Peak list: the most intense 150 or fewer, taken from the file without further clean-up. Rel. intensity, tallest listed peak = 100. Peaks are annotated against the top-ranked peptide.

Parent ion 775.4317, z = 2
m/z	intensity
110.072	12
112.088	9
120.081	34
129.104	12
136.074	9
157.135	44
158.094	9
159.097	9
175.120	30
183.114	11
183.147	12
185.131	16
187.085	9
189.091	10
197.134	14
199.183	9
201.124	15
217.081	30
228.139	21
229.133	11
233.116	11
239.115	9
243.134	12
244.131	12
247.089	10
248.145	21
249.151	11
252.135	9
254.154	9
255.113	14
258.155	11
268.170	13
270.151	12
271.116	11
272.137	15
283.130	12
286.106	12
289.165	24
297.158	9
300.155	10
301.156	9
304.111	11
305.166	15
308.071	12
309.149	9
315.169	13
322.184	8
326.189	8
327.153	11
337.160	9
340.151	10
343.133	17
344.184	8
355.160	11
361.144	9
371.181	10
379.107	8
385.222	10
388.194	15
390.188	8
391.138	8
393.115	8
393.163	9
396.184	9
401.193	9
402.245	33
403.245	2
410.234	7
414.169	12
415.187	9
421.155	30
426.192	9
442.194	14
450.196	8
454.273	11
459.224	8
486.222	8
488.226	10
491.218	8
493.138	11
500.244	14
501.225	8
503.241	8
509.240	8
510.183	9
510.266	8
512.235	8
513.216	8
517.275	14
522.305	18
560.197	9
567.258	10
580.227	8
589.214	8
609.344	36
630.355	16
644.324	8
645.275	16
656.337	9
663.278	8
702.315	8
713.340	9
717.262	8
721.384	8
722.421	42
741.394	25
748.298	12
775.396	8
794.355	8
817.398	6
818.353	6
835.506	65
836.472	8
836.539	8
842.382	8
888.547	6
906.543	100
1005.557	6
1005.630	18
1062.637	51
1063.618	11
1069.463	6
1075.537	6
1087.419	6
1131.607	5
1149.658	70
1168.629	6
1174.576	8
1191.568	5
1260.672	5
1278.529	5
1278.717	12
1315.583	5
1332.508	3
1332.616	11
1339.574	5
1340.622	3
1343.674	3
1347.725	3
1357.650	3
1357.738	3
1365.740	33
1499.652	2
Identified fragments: 906.54: y8 | 1149.66: y11 | 835.51: y7 | 1062.64: y10 | 157.14: a2 | 722.42: y6 | 609.34: y5 | 120.08: immonium F | 1365.74: y13 | 175.12: y1 | 522.31: y4 | 1005.63: y9 | 185.13: b2 | 305.17: y2-NH3 | 315.17: internal-SGVA | 1278.72: y12 | 244.13: internal-SGV | 488.23: b5 | 158.09: y1-NH3 | 254.15: b3-H2O | 112.09: immonium R-NH3 | 644.32: b7 | 322.18: y2 | 888.55: y8-H2O | 1347.73: y13-H2O | 1357.74: b14-H2O
Sequence: AISESGVALLSSLFR
Confidence: high
Modified residues: none
Intensity explained: 36%

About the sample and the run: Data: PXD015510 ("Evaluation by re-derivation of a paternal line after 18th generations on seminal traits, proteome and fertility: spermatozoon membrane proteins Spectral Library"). Source organism: Oryctolagus cuniculus cuniculus. The study asks whether 18 generations of selection for daily growth in a paternal rabbit line changed seminal traits, seminal plasma and sperm proteome, and fertility, comparing two groups re-derived from vitrified embryos. This dataset is the spectral library for spermatozoon membrane proteins, built from a pool of all membrane samples. Recorded for this sample: strain: paternal line R; material: spermatozoa. Proteins were proteolysed with trypsin. Which instrument? TripleTOF 5600.